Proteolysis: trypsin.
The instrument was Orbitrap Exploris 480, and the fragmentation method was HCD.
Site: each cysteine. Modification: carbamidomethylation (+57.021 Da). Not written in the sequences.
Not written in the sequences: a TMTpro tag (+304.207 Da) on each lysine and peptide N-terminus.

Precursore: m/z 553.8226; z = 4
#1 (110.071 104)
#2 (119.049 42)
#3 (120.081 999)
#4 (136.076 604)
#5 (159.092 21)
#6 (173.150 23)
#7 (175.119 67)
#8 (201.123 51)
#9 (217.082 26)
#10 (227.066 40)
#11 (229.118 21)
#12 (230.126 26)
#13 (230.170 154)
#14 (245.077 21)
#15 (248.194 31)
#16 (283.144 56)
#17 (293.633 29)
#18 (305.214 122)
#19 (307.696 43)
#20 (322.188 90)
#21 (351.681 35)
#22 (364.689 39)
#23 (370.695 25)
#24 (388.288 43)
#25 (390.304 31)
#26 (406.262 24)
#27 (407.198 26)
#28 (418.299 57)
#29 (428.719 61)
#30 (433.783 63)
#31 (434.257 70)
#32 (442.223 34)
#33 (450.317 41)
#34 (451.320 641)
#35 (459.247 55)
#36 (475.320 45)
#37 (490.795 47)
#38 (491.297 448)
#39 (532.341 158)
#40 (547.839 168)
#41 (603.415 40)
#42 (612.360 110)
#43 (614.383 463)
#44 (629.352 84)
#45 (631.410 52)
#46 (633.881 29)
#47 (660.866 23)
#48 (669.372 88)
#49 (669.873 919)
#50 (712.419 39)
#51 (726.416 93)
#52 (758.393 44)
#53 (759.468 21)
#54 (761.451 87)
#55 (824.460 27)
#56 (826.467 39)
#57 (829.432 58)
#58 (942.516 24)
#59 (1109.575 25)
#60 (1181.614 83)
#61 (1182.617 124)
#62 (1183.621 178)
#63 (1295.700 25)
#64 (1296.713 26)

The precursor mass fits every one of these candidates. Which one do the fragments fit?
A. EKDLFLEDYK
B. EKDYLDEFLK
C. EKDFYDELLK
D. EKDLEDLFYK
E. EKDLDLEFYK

Candidate D: EKDLEDLFYK.

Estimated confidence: 0.99
Matched peaks:
ion	m/z
immonium F	120.081
immonium Y	136.076
internal DL-CO	201.123
internal ED-CO	217.082
internal ED-H2O	227.066
internal DL	229.118
internal ED	245.077
tag ion	305.214
y2²⁺	307.696
a1	406.262
b2²⁺	433.783
b1	434.257
y1	451.320
b3²⁺	491.297
b4²⁺	547.839
b5²⁺	612.360
y2	614.383
b6-H2O²⁺	660.866
b6²⁺	669.873
b7²⁺	726.416
y3	761.451